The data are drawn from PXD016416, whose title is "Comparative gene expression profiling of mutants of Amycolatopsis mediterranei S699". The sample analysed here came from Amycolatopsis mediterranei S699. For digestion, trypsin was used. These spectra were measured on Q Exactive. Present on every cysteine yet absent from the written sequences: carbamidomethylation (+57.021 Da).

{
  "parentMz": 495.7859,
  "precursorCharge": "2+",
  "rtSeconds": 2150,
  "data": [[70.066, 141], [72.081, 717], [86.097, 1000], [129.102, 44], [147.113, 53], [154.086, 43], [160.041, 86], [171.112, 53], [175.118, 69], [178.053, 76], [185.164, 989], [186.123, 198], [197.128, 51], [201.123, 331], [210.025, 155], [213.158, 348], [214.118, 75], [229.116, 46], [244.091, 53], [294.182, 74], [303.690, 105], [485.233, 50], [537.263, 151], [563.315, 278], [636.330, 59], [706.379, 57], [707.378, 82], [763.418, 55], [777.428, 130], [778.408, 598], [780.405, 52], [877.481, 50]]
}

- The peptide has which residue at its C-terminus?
  K = lysine.

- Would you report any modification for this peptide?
  No modification to report.

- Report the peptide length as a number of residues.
  Residues: 9.

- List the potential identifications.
  1. LVAAVNEFK - 99%

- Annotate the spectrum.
  imm V at 72.081; imm L/I at 86.097; y1-H2O+ at 129.102; y1+ at 147.113; internal VA at 171.112; a2+ at 185.164; internal VN-CO at 186.123; b2+ at 213.158; internal VN at 214.118; internal NE at 244.091; y2+ at 294.182; y4+ at 537.263; y5+ at 636.330; y6+ at 707.378; y7+ at 778.408; y8+ at 877.481

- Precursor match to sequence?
  The theoretical m/z is 495.7846, which gives an error of +2.7 ppm.

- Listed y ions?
  y1, y2, y4, y5, y6, y7 and y8.

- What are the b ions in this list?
  b2.

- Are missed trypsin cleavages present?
  No missed sites.